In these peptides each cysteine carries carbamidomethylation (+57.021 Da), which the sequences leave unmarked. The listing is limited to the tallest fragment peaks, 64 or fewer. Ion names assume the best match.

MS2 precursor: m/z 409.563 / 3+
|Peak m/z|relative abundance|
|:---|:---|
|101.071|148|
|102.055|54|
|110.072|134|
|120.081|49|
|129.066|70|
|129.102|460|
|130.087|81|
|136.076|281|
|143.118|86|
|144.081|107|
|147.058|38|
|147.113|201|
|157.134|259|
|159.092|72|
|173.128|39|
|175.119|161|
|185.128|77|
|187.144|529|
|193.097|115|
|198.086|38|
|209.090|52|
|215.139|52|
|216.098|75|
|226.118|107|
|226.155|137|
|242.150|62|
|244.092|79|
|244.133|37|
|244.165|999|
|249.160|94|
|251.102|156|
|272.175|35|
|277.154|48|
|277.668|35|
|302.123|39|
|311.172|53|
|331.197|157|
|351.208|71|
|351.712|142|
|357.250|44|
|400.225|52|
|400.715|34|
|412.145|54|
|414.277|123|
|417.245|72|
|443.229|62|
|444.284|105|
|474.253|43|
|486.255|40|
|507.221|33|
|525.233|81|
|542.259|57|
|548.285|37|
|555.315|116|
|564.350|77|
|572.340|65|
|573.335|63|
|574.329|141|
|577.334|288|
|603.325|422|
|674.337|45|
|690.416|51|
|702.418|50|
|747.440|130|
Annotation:
m/z 147.11: y1 +K
m/z 244.17: y2 +P
m/z 357.25: y3 +I
m/z 444.28: y4 +S
m/z 572.34: y5 +Q
m/z 185.13: b2 +AL
m/z 542.26: b6
m/z 129.10: y1-18
m/z 130.09: y1-17
m/z 226.16: y2-18
m/z 555.32: y5-17
m/z 277.67: y5-18^2+
m/z 525.23: b6-17
m/z 157.13: a2
m/z 244.09: int EGG
m/z 101.07: immonium Q
m/z 102.06: immonium E
Ranked matches:
1) ALNEGGLQSIPK - very high, 99%
Mods: none
Formula: C53H91N15O18
Calculated mass: 1225.6667 Da
Bond coverage: 7 of 11
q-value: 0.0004
Protein: Electron transfer flavoprotein-ubiquinone oxidoreductase, mitochondrial (Etfdh, Q921G7)
Residues: 364-375
Taxon: Mus musculus
Measured neutral mass: 1225.667 Da
Residues whose order the peaks leave open: A1-L2, N3-G6
Probably co-isolated: AGLYGLPK/2 at m/z 409.74, with b2 129.07, b3 242.15, y5 577.33, y6 690.42, y7 747.44

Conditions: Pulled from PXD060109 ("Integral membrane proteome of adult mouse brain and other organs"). The origin of the sample is Mus musculus. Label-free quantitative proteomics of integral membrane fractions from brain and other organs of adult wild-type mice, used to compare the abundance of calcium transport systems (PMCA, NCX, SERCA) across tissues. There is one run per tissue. Experimental condition: genotype: wild type; material: heart; extract: integral membrane fraction (carbonate-extracted); time: adult. The digesting enzyme was trypsin.